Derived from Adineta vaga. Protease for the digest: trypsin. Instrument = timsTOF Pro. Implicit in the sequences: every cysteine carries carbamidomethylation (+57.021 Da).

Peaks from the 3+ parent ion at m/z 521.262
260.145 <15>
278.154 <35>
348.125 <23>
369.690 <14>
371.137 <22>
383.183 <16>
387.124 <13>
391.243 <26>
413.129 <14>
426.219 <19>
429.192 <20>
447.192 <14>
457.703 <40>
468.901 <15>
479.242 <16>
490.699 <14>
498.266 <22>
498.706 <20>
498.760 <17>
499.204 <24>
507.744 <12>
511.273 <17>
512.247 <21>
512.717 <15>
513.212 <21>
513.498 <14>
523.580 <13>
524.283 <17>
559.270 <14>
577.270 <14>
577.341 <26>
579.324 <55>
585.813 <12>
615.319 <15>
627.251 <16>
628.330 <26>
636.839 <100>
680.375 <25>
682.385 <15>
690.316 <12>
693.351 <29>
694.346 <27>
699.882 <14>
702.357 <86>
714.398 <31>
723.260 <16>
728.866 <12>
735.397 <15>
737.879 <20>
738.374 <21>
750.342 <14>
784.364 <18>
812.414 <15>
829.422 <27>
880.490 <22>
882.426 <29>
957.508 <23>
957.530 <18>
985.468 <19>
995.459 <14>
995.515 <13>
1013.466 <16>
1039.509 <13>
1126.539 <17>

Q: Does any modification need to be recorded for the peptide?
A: No modification to report.

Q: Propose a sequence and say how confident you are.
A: SAMDTVKDHSVLMK 99%

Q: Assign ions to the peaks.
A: y2-H2O (260.145), y2 (278.154), int(MDT) (348.125), y3 (391.243), int(MDTV) (447.192), b11-H2O²⁺ (577.270), y5 (577.341), y10²⁺ (579.324), y11-NH3²⁺ (628.330), y11²⁺ (636.839), y12-H2O²⁺ (693.351), y12²⁺ (702.357), y6 (714.398), y13-H2O²⁺ (728.866), y13²⁺ (737.879), y13²⁺ isotope (738.374), y7 (829.422), y8 (957.508)

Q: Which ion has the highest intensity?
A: The peak at m/z 636.839 is assigned to y11²⁺, which represents the last 11 residues (DTVKDHSVLMK), charge 2+.

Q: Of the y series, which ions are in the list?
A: y2, y3, y5, y6, y7, y8, y10, y11, y12 and y13.

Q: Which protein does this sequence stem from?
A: Dynein heavy chain, cytoplasmic (EDS130_LOCUS21755, A0A814RNX3, Adineta ricciae), residues 347 to 360; it is shared, with other genes numbering 7.